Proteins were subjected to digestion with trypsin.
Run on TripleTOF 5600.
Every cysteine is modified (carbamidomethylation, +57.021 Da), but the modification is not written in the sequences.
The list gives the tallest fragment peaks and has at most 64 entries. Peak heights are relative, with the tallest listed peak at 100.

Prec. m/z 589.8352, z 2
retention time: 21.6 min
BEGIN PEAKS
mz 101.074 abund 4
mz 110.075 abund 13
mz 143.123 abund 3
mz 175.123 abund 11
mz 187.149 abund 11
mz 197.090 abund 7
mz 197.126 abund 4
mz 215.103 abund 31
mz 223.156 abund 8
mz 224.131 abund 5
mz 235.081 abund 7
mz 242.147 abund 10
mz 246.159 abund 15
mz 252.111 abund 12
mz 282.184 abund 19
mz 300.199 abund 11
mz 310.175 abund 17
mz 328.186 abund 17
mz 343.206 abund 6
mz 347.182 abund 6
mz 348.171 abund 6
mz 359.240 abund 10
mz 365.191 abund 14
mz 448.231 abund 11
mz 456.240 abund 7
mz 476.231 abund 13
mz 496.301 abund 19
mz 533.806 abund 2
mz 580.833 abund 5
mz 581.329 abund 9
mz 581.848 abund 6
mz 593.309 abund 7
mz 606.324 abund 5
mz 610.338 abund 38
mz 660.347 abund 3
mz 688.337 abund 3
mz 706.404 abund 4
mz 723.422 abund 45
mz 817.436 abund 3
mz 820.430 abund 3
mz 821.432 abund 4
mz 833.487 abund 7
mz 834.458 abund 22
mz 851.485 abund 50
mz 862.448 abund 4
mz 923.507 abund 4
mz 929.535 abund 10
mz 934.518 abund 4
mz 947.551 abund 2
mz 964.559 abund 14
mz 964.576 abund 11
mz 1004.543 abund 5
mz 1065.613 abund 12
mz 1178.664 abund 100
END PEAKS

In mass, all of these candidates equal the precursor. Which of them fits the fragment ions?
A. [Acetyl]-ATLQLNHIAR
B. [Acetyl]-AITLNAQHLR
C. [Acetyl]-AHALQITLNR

A, that is, [Acetyl]-ATLQLNHIAR.

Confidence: 0.99
Peak annotations: 197.090 b2-H2O, 215.103 b2, 246.159 y2, 252.111 int. NH, 310.175 b3-H2O, 328.186 b3, 359.240 y3, 365.191 int. LNH, 456.240 b4, 496.301 y4, 580.833 precursor-H2O²⁺, 581.329 precursor-NH3²⁺, 593.309 y5-NH3, 610.338 y5, 706.404 y6-NH3, 723.422 y6, 820.430 b7, 834.458 y7-NH3, 851.485 y7, 947.551 y8-NH3, 964.576 y8, 1004.543 b9, 1065.613 y9, 1178.664 precursor